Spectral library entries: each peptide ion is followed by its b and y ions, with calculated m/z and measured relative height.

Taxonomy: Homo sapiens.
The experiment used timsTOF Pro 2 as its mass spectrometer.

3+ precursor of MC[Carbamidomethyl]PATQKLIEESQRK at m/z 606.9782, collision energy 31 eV
292.078 70 b2
431.272 83 y3
445.241 84 y7(2+)
518.305 29 y4
586.794 28 b10(2+)
647.347 13 y5
680.383 65 y11(2+)
715.902 63 y12(2+)
764.428 88 y13(2+)
776.390 14 y6
844.443 30 y14(2+)
889.474 45 y7
1002.558 100 y8
1130.653 28 y9
1258.711 12 y10

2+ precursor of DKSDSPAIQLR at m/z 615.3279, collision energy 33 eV
244.129 13 b2
331.161 44 b3
416.262 66 y3
446.188 52 b4
533.220 47 b5
600.383 14 y5
697.436 66 y6
784.468 58 y7
899.495 100 y8
986.527 78 y9
1055.537 33 b10

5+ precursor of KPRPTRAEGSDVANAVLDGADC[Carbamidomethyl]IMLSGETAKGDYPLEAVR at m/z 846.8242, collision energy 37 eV
345.224 93 y3
598.313 54 b11(2+)
647.847 54 b12(2+)
683.365 51 b13(2+)
684.404 61 y6
724.873 27 y13(2+)
740.387 100 b14(2+)
753.383 24 y14(2+)
775.905 78 b15(2+)
796.899 41 y15(2+)
825.440 60 b16(2+)
847.467 52 y7
853.441 12 y16(2+)
881.982 63 b17(2+)
918.962 72 y17(2+)
939.495 43 b18(2+)
962.494 13 y8
968.006 21 b19(2+)
975.504 34 y18(2+)
1019.516 29 y9
1055.519 57 y19(2+)
1061.038 44 b21(2+)
1113.032 55 y20(2+)
1141.053 78 b22(2+)
1147.611 43 y10
1148.551 29 y21(2+)
1177.062 26 y22(2+)
1197.595 41 b23(2+)
1218.648 35 y11
1234.575 21 y23(2+)
1291.117 64 y24(2+)
1319.695 24 y12
1340.651 26 y25(2+)

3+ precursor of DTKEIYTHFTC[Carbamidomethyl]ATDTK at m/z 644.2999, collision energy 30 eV
248.160 16 y2
345.177 39 b3
363.187 59 y3
426.211 15 b7(2+)
474.219 48 b4
494.740 100 b8(2+)
535.272 67 y5
540.743 99 y9(2+)
568.275 15 b9(2+)
587.304 36 b5
672.798 29 y11(2+)
695.303 13 y6
698.814 27 b11(2+)
729.340 39 y12(2+)
734.332 29 b12(2+)
750.367 39 b6
784.856 68 b13(2+)
793.861 53 y13(2+)
796.351 29 y7
842.370 49 b14(2+)
851.415 15 b7
857.909 13 y14(2+)
943.419 32 y8
1080.478 16 y9
1181.526 36 y10
1344.589 39 y11

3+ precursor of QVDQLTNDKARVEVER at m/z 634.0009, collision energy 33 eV
228.134 9 b2
343.161 29 b3
403.230 18 y3
429.743 92 y7(2+)
471.220 24 b4
493.791 49 y8(2+)
532.273 71 y4
551.304 85 y9(2+)
584.304 26 b5
608.326 25 y10(2+)
631.341 27 y5
658.849 100 y11(2+)
715.392 64 y12(2+)
779.421 42 y13(2+)
787.442 9 y6
836.934 87 y14(2+)
863.442 35 b15(2+)
886.469 36 y15(2+)
1042.516 23 b9

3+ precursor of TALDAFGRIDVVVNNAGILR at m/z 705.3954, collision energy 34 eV
379.219 16 y7(2+)
458.309 100 y4
472.240 14 b5
473.261 24 b9(2+)
529.346 45 y5
530.775 41 b10(2+)
580.309 14 b11(2+)
619.309 12 b6
643.389 29 y6
748.439 31 y14(2+)
757.432 48 y7
821.973 19 y15(2+)
828.939 13 b16(2+)
856.500 18 y8
857.492 28 y16(2+)
915.005 7 y17(2+)
945.515 6 b9
955.568 6 y9
971.547 29 y18(2+)
1054.637 19 y10
1060.542 15 b10
1159.611 16 b11
1169.664 25 y11
1258.679 14 b12
1282.748 6 y12
1357.747 13 b13

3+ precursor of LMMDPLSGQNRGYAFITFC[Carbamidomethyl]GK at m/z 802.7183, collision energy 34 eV
245.132 62 b2
364.165 10 y3
376.172 20 b3
491.199 57 b4
511.233 18 y4
588.252 35 b5
612.281 29 y5
701.336 17 b6
717.353 20 y12(2+)
725.365 40 y6
781.383 32 y13(2+)
809.893 47 y14(2+)
841.395 17 b15(2+)
853.409 35 y15(2+)
872.433 8 y7
909.951 20 y16(2+)
958.478 100 y17(2+)
973.448 17 b9
1015.991 42 y18(2+)
1081.511 43 y19(2+)
1147.032 12 y20(2+)

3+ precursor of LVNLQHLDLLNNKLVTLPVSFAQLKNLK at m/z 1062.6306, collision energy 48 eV
213.160 34 b2
327.203 55 b3
374.240 44 y3
622.872 20 y11(2+)
637.367 47 b11(2+)
679.414 47 y12(2+)
814.515 8 y7
814.978 29 b14(2+)
818.488 30 b7
836.014 8 y15(2+)
915.036 9 b16(2+)
961.583 56 y8
971.578 100 b17(2+)
1046.599 25 b9
1048.615 20 y9
1070.646 38 y19(2+)
1159.683 23 b10
1241.244 31 y22(2+)
1244.736 38 y11
1273.726 8 b11
1309.773 35 y23(2+)
1357.820 29 y12
1387.769 9 b12
1458.868 18 y13
1557.936 19 y14
1671.020 16 y15

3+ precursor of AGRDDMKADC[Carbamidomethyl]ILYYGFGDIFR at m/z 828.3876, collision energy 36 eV
387.682 89 b7(2+)
423.200 52 b8(2+)
435.271 46 y3
480.714 44 b9(2+)
515.221 31 b5
560.729 67 b10(2+)
607.320 62 y5
617.271 92 b11(2+)
625.814 29 y10(2+)
646.261 93 b6
673.813 53 b12(2+)
682.356 62 y11(2+)
754.388 63 y6
755.345 12 b13(2+)
774.356 51 b7
811.410 56 y7
836.877 30 b14(2+)
845.393 40 b8
960.420 25 b9
967.432 82 b17(2+)
974.473 100 y8
984.971 40 y16(2+)
1024.946 28 b18(2+)
1042.484 22 y17(2+)
1120.451 56 b10
1137.536 94 y9
1233.535 26 b11
1250.620 52 y10
1363.704 33 y11
1509.682 30 b13
1523.735 36 y12
1638.762 26 y13

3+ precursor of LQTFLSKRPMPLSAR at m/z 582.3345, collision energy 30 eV
242.150 36 b2
333.188 13 y3
528.311 28 y9(2+)
543.325 6 y5
571.827 73 y10(2+)
628.369 36 y11(2+)
690.382 21 b6
701.903 42 y12(2+)
706.908 5 b12(2+)
752.427 100 y13(2+)
771.418 17 y7
816.456 13 y14(2+)